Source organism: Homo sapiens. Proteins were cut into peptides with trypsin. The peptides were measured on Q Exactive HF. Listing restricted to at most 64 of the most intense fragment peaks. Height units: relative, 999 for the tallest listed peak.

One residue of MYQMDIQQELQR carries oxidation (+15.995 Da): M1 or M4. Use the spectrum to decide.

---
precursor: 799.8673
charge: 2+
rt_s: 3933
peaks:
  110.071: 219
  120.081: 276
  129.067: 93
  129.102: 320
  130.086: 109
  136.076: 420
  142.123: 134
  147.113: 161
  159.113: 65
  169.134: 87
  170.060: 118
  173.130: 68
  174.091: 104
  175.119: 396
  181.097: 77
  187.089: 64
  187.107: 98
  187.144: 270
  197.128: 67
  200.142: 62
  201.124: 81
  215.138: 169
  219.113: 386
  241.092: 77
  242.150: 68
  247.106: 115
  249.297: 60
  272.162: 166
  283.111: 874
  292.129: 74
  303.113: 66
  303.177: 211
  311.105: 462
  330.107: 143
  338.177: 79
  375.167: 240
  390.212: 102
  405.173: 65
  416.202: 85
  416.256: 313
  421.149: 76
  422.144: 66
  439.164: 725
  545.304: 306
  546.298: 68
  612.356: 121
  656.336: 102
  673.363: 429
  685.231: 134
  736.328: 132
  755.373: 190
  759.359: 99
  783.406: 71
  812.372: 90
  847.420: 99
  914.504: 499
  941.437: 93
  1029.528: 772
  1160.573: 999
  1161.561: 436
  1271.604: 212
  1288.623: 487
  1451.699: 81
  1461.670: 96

M[Oxidation]YQMDIQQELQR, modified at M1. What is seen for b3 at 439.164, y9 at 1160.573 and y10 at 1288.623 fits M1 and does not fit M4.

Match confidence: 99%
Interpreted peaks:
immonium Y: 136.076
y1: 175.119
int IQ: 242.150
b2-CH4SO: 247.106
a2: 283.111
int YQ: 292.129
y2: 303.177
b2: 311.105
b3-CH4SO: 375.167
b3-H2O: 421.149
b3: 439.164
y4: 545.304
y5-NH3: 656.336
y5: 673.363
b5: 685.231
y6-H2O: 783.406
y7: 914.504
y8: 1029.528
y9: 1160.573
y10-NH3: 1271.604
y10: 1288.623
y11: 1451.699